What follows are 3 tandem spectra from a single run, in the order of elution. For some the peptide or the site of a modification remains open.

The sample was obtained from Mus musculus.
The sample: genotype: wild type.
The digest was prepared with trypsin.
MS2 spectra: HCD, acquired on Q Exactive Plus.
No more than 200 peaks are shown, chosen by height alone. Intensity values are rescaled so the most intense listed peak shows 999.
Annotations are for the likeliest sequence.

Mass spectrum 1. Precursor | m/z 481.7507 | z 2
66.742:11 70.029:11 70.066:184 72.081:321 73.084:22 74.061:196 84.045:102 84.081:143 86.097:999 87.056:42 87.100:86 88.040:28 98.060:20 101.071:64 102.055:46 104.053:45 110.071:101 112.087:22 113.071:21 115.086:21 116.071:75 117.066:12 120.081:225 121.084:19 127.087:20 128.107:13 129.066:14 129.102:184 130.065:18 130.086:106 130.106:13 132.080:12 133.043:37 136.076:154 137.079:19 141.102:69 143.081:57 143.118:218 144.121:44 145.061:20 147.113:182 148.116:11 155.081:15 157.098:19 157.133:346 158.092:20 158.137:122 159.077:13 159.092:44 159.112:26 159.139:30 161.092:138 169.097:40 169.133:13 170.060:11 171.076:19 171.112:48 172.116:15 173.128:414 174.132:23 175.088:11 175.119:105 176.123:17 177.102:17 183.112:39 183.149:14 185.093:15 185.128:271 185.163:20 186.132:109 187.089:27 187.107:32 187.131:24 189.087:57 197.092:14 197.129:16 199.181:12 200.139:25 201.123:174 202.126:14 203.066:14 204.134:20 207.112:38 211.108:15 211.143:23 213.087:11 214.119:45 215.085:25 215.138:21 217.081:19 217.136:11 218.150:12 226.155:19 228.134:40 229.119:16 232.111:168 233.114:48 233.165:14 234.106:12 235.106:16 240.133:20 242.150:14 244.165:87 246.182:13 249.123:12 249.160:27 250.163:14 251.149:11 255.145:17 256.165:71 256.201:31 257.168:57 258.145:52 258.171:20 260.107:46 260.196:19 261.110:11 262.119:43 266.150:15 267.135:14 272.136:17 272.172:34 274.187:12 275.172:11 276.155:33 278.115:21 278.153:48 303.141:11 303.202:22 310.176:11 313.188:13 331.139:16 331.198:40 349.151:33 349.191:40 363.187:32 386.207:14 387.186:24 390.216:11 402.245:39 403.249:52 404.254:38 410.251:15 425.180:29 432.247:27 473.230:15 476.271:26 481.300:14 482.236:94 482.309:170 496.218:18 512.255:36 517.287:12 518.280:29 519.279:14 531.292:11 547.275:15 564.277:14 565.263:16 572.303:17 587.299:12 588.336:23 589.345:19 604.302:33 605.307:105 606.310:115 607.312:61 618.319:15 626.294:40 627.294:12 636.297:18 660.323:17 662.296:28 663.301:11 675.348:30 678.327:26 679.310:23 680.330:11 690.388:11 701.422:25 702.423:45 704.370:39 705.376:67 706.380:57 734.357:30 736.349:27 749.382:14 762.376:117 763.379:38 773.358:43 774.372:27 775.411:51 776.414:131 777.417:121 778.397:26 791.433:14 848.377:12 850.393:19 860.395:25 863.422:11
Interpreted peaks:
70.066: Imm-P
74.061: Imm-T
84.081: Imm-K-NH3
86.097: Imm-L/I
87.100: Imm-L/I 13C
129.102: y1-H2O
130.086: y1-NH3
130.106: y1-H2O 13C
147.113: y1
148.116: y1 13C
159.092: Imm-W
173.128: a2
174.132: a2 13C
183.112: b2-H2O
201.123: b2
202.126: b2 13C
226.155: y2-H2O
240.133: int LSG-H2O
244.165: y2
258.145: int LSG
313.188: y3-H2O
331.139: int SGW
331.198: y3
432.247: y4
618.319: y5
675.348: y6
762.376: y7
763.379: y7 13C
Assignment: SLSGWTSPK (likely)

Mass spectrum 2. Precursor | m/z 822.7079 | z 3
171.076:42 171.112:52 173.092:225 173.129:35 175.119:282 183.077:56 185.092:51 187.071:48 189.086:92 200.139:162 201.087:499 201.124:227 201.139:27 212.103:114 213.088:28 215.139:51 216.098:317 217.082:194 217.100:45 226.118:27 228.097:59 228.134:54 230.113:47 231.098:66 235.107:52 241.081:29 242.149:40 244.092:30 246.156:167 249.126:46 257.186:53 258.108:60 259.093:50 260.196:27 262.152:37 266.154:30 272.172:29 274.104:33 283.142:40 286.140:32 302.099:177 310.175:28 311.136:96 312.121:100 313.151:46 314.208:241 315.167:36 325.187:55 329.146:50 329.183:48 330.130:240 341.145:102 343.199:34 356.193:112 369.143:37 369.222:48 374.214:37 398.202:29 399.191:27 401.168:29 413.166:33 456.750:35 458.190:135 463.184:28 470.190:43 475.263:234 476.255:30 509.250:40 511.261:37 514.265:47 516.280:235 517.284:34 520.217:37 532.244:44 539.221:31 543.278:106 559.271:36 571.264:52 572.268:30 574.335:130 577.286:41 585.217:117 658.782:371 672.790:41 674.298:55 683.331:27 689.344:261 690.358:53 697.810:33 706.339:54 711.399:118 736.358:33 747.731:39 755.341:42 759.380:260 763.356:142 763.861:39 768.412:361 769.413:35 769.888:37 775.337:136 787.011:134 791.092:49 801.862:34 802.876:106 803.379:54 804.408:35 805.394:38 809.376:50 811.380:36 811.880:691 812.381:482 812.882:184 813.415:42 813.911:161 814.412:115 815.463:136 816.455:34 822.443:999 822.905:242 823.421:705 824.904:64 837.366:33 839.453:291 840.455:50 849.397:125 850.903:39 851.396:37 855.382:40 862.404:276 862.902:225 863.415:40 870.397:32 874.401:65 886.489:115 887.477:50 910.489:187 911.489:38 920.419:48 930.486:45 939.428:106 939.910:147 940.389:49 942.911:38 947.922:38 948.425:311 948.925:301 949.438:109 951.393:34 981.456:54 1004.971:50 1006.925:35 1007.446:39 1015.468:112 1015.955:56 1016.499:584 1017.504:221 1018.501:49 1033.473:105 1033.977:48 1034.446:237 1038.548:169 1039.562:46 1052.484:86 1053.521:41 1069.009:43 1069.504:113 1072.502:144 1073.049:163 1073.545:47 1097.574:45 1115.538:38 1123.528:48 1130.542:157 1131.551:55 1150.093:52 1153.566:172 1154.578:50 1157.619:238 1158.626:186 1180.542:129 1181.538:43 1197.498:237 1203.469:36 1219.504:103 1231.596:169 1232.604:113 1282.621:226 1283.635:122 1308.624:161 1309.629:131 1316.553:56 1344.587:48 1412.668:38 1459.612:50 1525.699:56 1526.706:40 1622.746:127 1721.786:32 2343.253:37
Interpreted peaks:
171.112: int GI
173.092: a2
173.129: int VT-CO
175.119: y1
183.077: b2-H2O
189.086: int DT-CO
201.087: b2
201.124: int VT
212.103: int PN
216.098: int NQ(+0.98)-CO
217.082: int DT
217.100: int NQ(+0.98)-CO 13C
228.134: int GIG
230.113: int TQ
231.098: int EE-CO
241.081: int EE-H2O
242.149: int AGI
244.092: int NQ(+0.98)
246.156: y2
258.108: int EAG
259.093: int EE
274.104: int GDT
286.140: int IGD
312.121: b3-H2O
313.151: int TPN
329.183: int VTQ
330.130: b3
341.145: int PNQ(+0.98)
356.193: y6^2
374.214: y3
401.168: b4
458.190: b5
470.190: int PNQ(+0.98)E
475.263: y4
511.261: y10-NH3^2
543.278: a6
571.264: b6
572.268: b6 13C
574.335: y5
577.286: y11^2
585.217: int PNQ(+0.98)ED
697.810: y13-NH3^2
706.339: y13^2
711.399: y6
763.356: y14^2
763.861: y14^2 13C
768.412: y7
769.413: y7 13C
802.876: y15-H2O^2
803.379: y15-H2O^2 13C
811.880: y15^2
812.381: y15^2 13C
812.882: y15^2 13C2
839.453: y8
840.455: y8 13C
862.404: y16^2
862.902: y16^2 13C
910.489: y9
911.489: y9 13C
939.428: y18-H2O^2
939.910: y18-NH3^2
948.425: y18^2
948.925: y18^2 13C
1004.971: y19^2
1033.473: y20^2
1033.977: y20^2 13C
1038.548: y10
1069.009: y21^2
1153.566: y11
1154.578: y11 13C
1282.621: y12
1283.635: y12 13C
1525.699: y14
1526.706: y14 13C
1622.746: y15
Assignment: AEEAGIGDTPNQ(+0.98)EDQAAGHVTQAR (possible) or AEEAGIGDTPN(+0.98)QEDQAAGHVTQAR (possible)
The doubt is over which residue is modified.

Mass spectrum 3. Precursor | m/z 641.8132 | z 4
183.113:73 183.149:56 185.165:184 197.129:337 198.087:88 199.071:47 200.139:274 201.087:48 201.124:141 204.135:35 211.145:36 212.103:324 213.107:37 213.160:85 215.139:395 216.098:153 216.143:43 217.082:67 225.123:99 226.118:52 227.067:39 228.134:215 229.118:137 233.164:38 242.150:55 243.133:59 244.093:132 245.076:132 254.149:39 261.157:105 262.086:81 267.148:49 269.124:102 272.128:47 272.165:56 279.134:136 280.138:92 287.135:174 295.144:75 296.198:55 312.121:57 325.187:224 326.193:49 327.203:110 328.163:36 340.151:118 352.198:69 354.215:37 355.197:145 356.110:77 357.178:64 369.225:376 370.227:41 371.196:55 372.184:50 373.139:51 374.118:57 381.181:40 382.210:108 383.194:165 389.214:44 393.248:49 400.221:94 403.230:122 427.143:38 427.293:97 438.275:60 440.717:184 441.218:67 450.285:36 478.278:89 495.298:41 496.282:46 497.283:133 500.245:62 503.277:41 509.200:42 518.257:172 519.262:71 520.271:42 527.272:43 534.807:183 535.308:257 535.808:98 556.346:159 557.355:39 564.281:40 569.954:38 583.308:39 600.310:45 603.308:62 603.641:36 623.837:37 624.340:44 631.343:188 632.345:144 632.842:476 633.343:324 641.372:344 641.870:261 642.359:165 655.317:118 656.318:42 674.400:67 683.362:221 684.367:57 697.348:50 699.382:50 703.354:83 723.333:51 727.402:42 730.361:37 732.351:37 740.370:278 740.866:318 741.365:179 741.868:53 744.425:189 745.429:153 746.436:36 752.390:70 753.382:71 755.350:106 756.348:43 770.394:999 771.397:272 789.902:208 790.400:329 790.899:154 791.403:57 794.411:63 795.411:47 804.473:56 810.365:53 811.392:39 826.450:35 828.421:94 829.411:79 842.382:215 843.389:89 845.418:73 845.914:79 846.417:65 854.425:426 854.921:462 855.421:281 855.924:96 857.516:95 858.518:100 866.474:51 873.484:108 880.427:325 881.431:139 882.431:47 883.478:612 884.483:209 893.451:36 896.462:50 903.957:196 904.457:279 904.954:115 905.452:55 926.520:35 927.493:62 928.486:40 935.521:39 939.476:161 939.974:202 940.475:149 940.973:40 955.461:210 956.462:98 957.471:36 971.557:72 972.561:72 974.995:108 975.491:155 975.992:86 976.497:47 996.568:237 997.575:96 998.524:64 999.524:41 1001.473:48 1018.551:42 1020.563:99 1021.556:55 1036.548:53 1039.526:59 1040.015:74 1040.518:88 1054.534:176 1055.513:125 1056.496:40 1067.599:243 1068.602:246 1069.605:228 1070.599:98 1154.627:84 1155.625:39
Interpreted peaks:
215.139: a2
216.143: a2 13C
225.123: b2-H2O
242.150: int AAV
243.133: b2
328.163: y5^2
340.151: b3-H2O
356.110: int DQ(+0.98)E-H2O
374.118: int DQ(+0.98)E
403.230: y3
440.717: y7^2
441.218: y7^2 13C
500.245: y4-H2O
518.257: y4
519.262: y4 13C
520.271: y4 13C2
569.954: y14^3
655.317: y5
656.318: y5 13C
740.370: y12^2
740.866: y12^2 13C
741.365: y12^2 13C2
741.868: y12^2 13C3
789.902: y13^2
790.400: y13^2 13C
790.899: y13^2 13C2
791.403: y13^2 13C3
845.418: y14-H2O^2
845.914: y14-H2O^2 13C
846.417: y14-H2O^2 13C2
854.425: y14^2
854.921: y14^2 13C
855.421: y14^2 13C2
855.924: y14^2 13C3
880.427: y7
881.431: y7 13C
882.431: y7 13C2
903.957: y15^2
904.457: y15^2 13C
904.954: y15^2 13C2
905.452: y15^2 13C3
939.476: y16^2
939.974: y16^2 13C
940.475: y16^2 13C2
940.973: y16^2 13C3
955.461: b17^2
974.995: y17^2
975.491: y17^2 13C
975.992: y17^2 13C2
976.497: y17^2 13C3
1039.526: y18^2
Assignment: EIDQ(+0.98)EAAVEVSQLRDPQHDLDR (unlikely) or EIDQEAAVEVSQLRDPQHDLDR as its M+1 isotope (unlikely)